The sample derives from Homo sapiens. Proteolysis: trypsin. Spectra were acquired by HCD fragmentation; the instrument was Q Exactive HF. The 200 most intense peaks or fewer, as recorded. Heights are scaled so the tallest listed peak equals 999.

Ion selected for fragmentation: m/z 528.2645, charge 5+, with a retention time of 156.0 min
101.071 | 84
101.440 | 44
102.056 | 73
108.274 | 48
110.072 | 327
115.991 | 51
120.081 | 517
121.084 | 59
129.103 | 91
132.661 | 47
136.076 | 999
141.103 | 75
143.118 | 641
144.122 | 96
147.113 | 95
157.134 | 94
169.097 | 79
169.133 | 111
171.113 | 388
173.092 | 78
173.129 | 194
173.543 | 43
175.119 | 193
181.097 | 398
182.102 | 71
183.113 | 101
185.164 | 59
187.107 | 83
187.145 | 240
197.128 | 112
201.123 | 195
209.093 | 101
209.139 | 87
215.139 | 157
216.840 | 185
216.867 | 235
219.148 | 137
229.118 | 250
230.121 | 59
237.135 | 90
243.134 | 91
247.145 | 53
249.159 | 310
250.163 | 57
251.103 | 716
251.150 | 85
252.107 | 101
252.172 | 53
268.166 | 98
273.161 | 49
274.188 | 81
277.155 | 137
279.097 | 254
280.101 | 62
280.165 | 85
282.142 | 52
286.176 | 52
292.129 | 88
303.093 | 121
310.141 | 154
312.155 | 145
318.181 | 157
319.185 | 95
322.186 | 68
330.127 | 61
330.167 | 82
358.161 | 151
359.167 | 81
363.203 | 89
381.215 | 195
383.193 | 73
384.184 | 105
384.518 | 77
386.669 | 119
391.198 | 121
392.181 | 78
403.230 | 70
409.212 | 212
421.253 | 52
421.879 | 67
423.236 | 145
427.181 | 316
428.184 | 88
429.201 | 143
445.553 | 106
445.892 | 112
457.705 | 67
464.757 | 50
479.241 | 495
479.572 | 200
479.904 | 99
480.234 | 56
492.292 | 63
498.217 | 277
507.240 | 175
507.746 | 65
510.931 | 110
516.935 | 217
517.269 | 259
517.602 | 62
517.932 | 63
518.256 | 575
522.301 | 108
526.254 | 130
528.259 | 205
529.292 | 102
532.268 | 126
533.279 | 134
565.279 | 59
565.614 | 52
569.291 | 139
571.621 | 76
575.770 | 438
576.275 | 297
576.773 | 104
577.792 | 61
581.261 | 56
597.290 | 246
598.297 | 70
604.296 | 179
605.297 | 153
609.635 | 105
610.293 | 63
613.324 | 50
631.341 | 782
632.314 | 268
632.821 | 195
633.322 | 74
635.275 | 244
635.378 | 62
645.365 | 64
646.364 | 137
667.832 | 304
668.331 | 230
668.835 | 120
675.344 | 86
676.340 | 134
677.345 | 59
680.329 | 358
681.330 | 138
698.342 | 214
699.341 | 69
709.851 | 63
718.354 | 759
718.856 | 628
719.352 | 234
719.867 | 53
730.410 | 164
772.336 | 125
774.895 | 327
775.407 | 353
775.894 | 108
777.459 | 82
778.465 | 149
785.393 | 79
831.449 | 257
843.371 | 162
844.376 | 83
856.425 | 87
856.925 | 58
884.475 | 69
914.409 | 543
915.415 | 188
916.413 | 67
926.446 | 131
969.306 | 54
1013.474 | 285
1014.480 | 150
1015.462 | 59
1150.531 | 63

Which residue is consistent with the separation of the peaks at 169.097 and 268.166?
Here the gap is 99.069, a match for valine (V) with its residue mass of 99.068.

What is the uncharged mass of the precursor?
(m/z − 1.00728) × 5 = 2636.286 Da.

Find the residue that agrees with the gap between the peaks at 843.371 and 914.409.
The difference is 71.038, which corresponds to alanine (A), residue mass 71.037.

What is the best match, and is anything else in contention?
APVDDVTLDYLTALHVAAHCGHYR (0.99)

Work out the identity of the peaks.
* 136.08 = Y immonium
* 718.35 = y_13 2+
* 718.86 = y_13 2+ iso1
* 914.41 = y_8
* 479.24 = y_13 3+
* 575.77 = y_10 2+
* 680.33 = b_7-H2O
* 110.07 = H immonium
* 774.90 = y_14 2+
* 427.18 = internal PVDD
* 667.83 = y_12 2+
* 576.28 = y_10 2+ iso1
* 1013.47 = y_9
* 498.22 = b_5
* 632.31 = y_11 2+
* 517.27 = y_14 3+ iso1
* 597.29 = b_6
* 635.28 = y_5
* 719.35 = y_13 2+ iso2
* 668.33 = y_12 2+ iso1
* 516.94 = y_14 3+
* 698.34 = b_7
* 479.57 = y_13 3+ iso1
* 632.82 = y_11 2+ iso1
* 175.12 = y_1
* 915.42 = y_8 iso1
* 507.24 = y_9 2+
* 843.37 = y_7
* 1014.48 = y_9 iso1
* 423.24 = internal TALH
* 312.16 = internal PVD
* 429.20 = internal VDDV
* 569.29 = a_6
* 681.33 = b_7-H2O iso1
* 926.45 = b_9
* 526.25 = internal PVDDV
* 532.27 = y_4
* 772.34 = y_6
* 668.84 = y_12 2+ iso2
* 386.67 = y_6 2+
* 445.89 = y_12 3+ iso1
* 445.55 = y_12 3+
* 384.18 = y_10 3+
* 609.64 = y_16 3+
* 576.77 = y_10 2+ iso2
* 479.90 = y_13 3+ iso2
* 268.17 = b_3
* 428.18 = internal PVDD iso1
* 856.43 = y_15 2+
* 844.38 = y_7 iso1
* 330.17 = internal TLD
* 169.10 = b_2
* 392.18 = internal LDY
* 384.52 = y_10 3+ iso1
* 141.10 = a_2
* 633.32 = y_11 2+ iso2
* 383.19 = b_4
* 598.30 = b_6 iso1
* 699.34 = b_7 iso1
* 322.19 = internal ALH
* 421.88 = y_11 3+
* 916.41 = y_8 iso2
* 457.71 = y_8 2+
* 507.75 = y_9 2+ iso1
* 1150.53 = y_10
* 709.85 = y_13-NH3 2+
* 517.93 = y_14 3+ iso3
* 517.60 = y_14 3+ iso2
* 856.93 = y_15 2+ iso1
* 286.18 = internal LTA
* 421.25 = internal ALHV

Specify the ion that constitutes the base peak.
mz=136.076; ion=Y immonium; description=the immonium ion of tyrosine

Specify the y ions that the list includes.
y1, y4, y5, y6, y7, y8, y9, y10, y11, y12, y13, y14, y15 and y16.

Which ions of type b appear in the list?
b2, b3, b4, b5, b6, b7 and b9.

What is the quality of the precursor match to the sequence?
Against the calculated m/z of 528.2634, the error is +2.1 ppm.